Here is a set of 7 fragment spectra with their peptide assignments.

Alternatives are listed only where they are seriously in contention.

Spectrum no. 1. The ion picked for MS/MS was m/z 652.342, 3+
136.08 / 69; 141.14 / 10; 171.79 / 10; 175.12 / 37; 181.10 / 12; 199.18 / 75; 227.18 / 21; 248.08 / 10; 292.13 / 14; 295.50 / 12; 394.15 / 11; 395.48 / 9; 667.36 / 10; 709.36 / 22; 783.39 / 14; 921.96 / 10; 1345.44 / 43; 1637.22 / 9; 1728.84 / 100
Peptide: IIYQQQTSQRPPQPDR [90%]
Matched intensity: 71%; Cleavages seen: 4 of 15; Order not shown by the fragments: Q4-R10, P11-D15
Fragment assignments:
136.08	Y immonium
175.12	y1
199.18	a2
227.18	b2
292.13	int(YQ)
709.36	y6
783.39	y13(2+)
1728.84	y14

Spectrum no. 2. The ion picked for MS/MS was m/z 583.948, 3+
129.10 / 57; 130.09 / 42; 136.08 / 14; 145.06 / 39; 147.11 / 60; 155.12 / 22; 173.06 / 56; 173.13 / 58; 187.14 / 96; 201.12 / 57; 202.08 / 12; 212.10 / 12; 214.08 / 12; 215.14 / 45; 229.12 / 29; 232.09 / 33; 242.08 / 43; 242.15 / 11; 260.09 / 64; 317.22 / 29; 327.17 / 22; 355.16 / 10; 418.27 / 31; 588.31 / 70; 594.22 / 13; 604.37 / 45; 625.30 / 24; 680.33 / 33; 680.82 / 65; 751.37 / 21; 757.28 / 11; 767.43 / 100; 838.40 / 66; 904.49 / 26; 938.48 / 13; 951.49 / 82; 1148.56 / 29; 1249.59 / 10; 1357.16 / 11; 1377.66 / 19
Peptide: DGSIQTDEHYSVTGLK [99%]
Matched intensity: 60%; Cleavages seen: 11 of 15; Order not shown by the fragments: D1-G2, D7-E8, S11-V12, G14-L15
Fragment assignments:
129.10	y1-18
130.09	y1-17
136.08	Y immonium
145.06	a2
147.11	y1
173.06	b2
201.12	y4-17(2+)
232.09	a3
242.08	b3-18
242.15	int(IQ)
260.09	b3
317.22	y3
355.16	b4-18
418.27	y4
604.37	y6
625.30	y11(2+)
680.33	y12-18(2+)
680.82	y12-17(2+)
767.43	y7
904.49	y8
1148.56	y10
1249.59	y11
1377.66	y12

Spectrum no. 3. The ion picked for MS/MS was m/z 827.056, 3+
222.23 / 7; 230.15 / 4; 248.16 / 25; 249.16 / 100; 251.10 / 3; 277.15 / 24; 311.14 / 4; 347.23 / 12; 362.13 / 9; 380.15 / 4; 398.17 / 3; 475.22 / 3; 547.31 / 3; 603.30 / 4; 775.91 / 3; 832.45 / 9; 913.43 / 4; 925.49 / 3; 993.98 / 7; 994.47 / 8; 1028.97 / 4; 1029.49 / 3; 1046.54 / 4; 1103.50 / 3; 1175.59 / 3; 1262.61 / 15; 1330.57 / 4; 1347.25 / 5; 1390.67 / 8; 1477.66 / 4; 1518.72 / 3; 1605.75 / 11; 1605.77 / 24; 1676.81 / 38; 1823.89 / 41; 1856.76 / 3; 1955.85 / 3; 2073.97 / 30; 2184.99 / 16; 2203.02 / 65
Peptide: YIESYFASQQSEVDREAEVTK [99%]
Matched intensity: 87%; Cleavages seen: 15 of 20; Order not shown by the fragments: Y1-I2, V13-D14, R15-E16, A17-E18, T20-K21
Fragment assignments:
230.15	y2-18
248.16	y2
249.16	a2
251.10	int(SY)
277.15	b2
311.14	int(YF)
347.23	y3
362.13	int(ESY-18)
380.15	int(ESY)
398.17	int(SYF)
475.22	b4-18
547.31	y5
832.45	y7
993.98	y17(2+)
1028.97	y18-17(2+)
1046.54	y9
1175.59	y10
1262.61	y11
1390.67	y12
1518.72	y13
1605.77	y14
1676.81	y15
1823.89	y16
2073.97	y18
2184.99	y19-18
2203.02	y19

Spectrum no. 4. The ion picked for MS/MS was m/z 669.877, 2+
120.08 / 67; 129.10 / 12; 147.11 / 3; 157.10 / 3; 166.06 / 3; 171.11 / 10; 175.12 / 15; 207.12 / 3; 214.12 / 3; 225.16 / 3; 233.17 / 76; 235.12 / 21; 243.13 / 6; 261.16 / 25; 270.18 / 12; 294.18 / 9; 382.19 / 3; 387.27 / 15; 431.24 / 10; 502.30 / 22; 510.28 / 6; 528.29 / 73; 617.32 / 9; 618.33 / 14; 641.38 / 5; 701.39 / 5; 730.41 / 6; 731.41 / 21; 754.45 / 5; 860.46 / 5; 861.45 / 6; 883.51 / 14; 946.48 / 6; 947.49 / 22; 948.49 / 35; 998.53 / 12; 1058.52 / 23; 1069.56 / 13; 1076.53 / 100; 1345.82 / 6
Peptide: LGVADELIPHFK [99%]
Matched intensity: 36%; Cleavages seen: 10 of 11; Order not shown by the fragments: L1-G2
Fragment assignments:
120.08	F immonium
129.10	y1-18
147.11	y1
171.11	b2
270.18	b3
294.18	y2
382.19	int(PHF)
431.24	y3
510.28	y4-18
528.29	y4
641.38	y5
754.45	y6
883.51	y7
998.53	y8
1069.56	y9

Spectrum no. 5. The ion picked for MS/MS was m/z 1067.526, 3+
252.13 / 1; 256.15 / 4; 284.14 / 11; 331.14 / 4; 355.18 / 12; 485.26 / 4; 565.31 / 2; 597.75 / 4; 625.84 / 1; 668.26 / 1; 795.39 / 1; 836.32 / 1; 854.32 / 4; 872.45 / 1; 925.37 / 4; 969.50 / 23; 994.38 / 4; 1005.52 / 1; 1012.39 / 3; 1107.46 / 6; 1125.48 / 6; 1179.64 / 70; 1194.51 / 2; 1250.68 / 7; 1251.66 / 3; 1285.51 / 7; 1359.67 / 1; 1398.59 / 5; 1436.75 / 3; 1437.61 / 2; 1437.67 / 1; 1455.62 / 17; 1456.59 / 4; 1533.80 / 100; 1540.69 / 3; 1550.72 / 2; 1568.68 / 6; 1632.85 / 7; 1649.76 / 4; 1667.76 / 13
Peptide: EGEGHSAADASLC[+57.0215]LGIVPWAPLPSGPEVLDR [99%]
Matched intensity: 94%; Cleavages seen: 15 of 30; Order not shown by the fragments: E1-A7, A8-D9, P21-L22, S24-R31
Fragment assignments:
256.15	int(PW-28)
284.14	int(PW)
331.14	int(C[+57.0215]LG)
355.18	int(PWA)
485.26	y9(2+)
565.31	int(PWAPL)
625.84	y12(2+)
668.26	b7
836.32	b9-18
854.32	b9
872.45	y8
925.37	b10
969.50	y9
994.38	b11-18
1012.39	b11
1107.46	b12-18
1125.48	b12
1179.64	y11
1250.68	y12
1285.51	b13
1398.59	b14
1436.75	y13
1437.61	b15-18
1455.62	b15
1533.80	y14
1550.72	b16-18
1568.68	b16
1632.85	y15
1649.76	b17-18
1667.76	b17

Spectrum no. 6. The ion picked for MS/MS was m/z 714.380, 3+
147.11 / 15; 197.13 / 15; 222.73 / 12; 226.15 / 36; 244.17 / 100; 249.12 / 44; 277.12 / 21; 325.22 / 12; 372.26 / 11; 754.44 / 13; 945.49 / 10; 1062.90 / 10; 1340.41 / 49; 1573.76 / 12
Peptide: FEEKDRPLDTGVDAPVKPK [90%]
Matched intensity: 78%; Cleavages seen: 6 of 18; Order not shown by the fragments: F1-E2, E3-V12, D13-A14, P15-V16
Fragment assignments:
147.11	y1
197.13	int(PV)
226.15	y2-18
244.17	y2
249.12	a2
277.12	b2
325.22	int(PVK)
372.26	y3
754.44	y7
1573.76	b14

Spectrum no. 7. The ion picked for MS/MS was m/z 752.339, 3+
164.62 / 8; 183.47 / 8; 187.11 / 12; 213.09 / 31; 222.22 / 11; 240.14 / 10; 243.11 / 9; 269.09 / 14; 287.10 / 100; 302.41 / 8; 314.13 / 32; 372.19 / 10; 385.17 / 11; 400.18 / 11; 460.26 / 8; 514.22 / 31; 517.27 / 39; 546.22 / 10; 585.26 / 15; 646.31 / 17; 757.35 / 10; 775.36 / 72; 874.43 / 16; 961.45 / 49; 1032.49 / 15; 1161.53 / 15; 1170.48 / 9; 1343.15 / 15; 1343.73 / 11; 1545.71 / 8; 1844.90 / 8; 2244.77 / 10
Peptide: DGNIYFPDTAEASVEEGGQQK [99%]
Matched intensity: 80%; Cleavages seen: 11 of 20; Order not shown by the fragments: D1-N3, Y5-F6, P7-A10, G18-K21
Fragment assignments:
187.11	int(SV)
213.09	int(PD)
243.11	int(GGQ)
269.09	b3-18
287.10	b3
314.13	int(PDT)
385.17	int(PDTA)
400.18	b4
460.26	y4
514.22	int(PDTAE)
517.27	y5
546.22	b5-17
646.31	y6
757.35	y7-18
775.36	y7
874.43	y8
961.45	y9
1032.49	y10
1161.53	y11
1545.71	y15

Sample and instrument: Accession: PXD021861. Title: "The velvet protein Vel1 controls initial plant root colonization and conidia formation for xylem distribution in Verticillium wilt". Source species: Verticillium dahliae JR2. Mycelium grown 72 h in potato dextrose medium; lysate GFP-Trap pull-down, glycine elution, chloroform-methanol precipitation, RapiGest, trypsin digestion, StageTip cleanup; nanoLC on PepMap C18 50 cm column, Q Exactive HF, HCD, label-free quantification. Digested with trypsin. The instrument used was Q Exactive HF. Fragments with a clear isotope pattern were recalculated as singly charged ions.